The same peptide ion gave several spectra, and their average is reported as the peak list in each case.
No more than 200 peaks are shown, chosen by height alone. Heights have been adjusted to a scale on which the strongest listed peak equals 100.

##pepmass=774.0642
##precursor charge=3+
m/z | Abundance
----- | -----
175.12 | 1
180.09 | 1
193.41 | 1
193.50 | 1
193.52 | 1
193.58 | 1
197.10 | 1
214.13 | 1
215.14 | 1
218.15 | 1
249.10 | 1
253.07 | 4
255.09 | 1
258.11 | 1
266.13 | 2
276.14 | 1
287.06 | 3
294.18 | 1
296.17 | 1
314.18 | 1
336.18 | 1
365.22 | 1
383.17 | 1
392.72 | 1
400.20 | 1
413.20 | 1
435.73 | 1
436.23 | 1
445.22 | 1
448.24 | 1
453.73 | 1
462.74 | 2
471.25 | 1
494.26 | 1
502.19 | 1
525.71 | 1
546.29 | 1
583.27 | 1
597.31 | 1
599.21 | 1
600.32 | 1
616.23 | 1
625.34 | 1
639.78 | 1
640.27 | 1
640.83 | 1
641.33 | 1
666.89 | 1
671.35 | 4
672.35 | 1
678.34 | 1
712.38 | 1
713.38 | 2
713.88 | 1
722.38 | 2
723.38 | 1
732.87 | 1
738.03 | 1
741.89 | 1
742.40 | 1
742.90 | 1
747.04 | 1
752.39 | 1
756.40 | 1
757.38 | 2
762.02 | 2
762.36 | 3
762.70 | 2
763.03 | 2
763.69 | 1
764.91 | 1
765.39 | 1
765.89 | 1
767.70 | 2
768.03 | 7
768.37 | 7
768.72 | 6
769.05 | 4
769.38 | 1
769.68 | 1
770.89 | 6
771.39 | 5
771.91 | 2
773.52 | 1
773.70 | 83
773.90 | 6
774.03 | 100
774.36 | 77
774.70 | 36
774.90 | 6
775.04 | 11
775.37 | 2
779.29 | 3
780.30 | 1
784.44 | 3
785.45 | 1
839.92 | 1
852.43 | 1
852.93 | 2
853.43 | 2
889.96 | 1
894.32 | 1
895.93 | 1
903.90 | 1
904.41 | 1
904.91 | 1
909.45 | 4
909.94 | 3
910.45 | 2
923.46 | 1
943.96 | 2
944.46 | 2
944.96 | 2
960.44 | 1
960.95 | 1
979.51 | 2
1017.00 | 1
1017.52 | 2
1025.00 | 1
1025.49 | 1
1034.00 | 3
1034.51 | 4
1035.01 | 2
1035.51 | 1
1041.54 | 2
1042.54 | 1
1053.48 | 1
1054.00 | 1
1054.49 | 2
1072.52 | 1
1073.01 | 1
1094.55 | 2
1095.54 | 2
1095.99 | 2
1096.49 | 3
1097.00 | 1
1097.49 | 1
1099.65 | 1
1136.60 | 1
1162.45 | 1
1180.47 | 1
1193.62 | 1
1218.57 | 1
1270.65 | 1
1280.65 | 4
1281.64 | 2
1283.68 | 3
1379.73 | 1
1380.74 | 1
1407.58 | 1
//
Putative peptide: QGKTQVNNAVSVDEKDIEAFK
Conf.: very high, 99%
PTMs: none
Elemental formula: C99H162N28O36
Intensity explained: 7%
Backbone bonds with an ion: 14 of 20
Protein's organism: Escherichia coli
Residues whose order the peaks leave open: Q1-G2, T4-V6, E14-K15, D16-I17, F20-K21
Labelled peaks:
* 294.18 = y2
* 365.22 = y3
* 494.26 = y4
* 722.38 = y6
* 979.51 = y8
* 1094.55 = y9
* 1193.62 = y10
* 597.31 = y10^2
* 1280.65 = y11
* 640.83 = y11^2
* 1379.73 = y12
* 839.92 = y15^2
* 712.38 = y19^3
* 314.18 = b3
* 756.40 = b7
* 435.73 = b8^2
* 471.25 = b9^2
* 671.35 = b13^2
* 944.96 = y17-NH3^2
* 296.17 = b3-H2O
* 625.34 = b6-NH3
* 852.43 = b8-H2O
* 923.46 = b9-H2O
* 462.74 = b9-NH3^2
* 641.33 = y11^2 iso1
* 723.38 = y6 iso1
* 1095.54 = y9 iso1
* 1281.64 = y11 iso1
* 1380.74 = y12 iso1

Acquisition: Biological source: Escherichia coli. Which fragmentation method? HCD.